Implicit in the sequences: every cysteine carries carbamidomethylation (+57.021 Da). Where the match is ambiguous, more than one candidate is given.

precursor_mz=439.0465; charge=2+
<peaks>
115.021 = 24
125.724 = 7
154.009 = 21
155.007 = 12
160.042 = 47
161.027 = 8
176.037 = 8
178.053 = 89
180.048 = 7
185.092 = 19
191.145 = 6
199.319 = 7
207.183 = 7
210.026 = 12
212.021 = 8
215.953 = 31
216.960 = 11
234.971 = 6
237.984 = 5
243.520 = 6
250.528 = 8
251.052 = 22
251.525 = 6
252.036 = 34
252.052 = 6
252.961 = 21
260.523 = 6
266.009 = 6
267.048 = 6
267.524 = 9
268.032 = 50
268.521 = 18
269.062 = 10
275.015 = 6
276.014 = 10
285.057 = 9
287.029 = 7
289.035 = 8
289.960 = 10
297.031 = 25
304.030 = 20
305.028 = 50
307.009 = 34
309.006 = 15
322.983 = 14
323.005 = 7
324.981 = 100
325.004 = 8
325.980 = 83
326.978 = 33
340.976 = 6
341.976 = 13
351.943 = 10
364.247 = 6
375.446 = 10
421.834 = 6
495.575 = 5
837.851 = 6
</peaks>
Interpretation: not identified
Observed mass: 876.078 Da

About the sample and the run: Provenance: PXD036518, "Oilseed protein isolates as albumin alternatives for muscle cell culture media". The study tests bulk oilseed protein isolates from rapeseed, cottonseed and soybean as cheap replacements for recombinant albumin in serum-free media for bovine muscle stem cells. The isolates were characterized by shotgun proteomics to relate their protein composition to their function in culture. The proteins were cleaved with trypsin. Recorded with HCD fragmentation (instrument: Orbitrap Exploris 480).